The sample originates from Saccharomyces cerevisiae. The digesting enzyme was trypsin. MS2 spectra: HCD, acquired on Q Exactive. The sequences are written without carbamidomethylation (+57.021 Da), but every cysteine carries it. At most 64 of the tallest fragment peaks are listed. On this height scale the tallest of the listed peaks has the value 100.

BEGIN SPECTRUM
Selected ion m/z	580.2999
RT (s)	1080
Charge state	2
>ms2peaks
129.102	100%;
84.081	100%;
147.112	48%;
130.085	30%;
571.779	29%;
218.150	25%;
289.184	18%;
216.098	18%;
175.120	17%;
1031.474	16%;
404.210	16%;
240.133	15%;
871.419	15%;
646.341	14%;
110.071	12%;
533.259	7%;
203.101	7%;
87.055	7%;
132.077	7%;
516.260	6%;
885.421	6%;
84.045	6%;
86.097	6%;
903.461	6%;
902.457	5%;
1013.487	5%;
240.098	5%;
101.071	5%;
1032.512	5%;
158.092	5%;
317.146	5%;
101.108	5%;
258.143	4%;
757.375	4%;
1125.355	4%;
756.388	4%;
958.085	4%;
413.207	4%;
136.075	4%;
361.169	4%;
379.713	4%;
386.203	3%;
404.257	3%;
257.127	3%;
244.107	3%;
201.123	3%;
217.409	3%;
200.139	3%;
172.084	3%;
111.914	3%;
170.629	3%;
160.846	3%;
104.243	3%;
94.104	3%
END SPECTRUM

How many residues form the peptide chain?
It contains 10 residues.

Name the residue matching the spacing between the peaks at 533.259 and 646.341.
The residue mass of leucine or isoleucine (L/I) is 113.084, which matches the gap of 113.082.

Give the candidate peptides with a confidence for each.
KEQQLEDAAK
Conf.: 99%

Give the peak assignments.
147.112 is y1, 218.150 is y2, 289.184 is y3, 404.210 is y4, 533.259 is y5, 646.341 is y6, 902.457 is y8, 516.260 is y9²⁺, 258.143 is b2, 386.203 is b3, 756.388 is b6, 871.419 is b7, 1013.487 is b9, 129.102 is y1-H2O, 130.085 is y1-NH3, 200.139 is y2-H2O, 201.123 is y2-NH3, 757.375 is y7-NH3, 885.421 is y8-NH3, 240.133 is b2-H2O, 101.108 is a1, 571.779 is precursor-NH3²⁺, 257.127 is QQ internal, 84.045 is immonium E-H2O, 84.081 is immonium K-NH3, 86.097 is immonium L/I, 101.071 is immonium Q, 903.461 is y8 iso1

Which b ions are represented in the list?
b2, b3, b6, b7 and b9.

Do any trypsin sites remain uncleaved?
Number missed: 1, directly after K1.

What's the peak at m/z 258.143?
Peak at m/z 258.143, assigned b2: the first 2 residues (KE), charge 1+.

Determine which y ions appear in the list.
y1, y2, y3, y4, y5, y6, y8 and y9.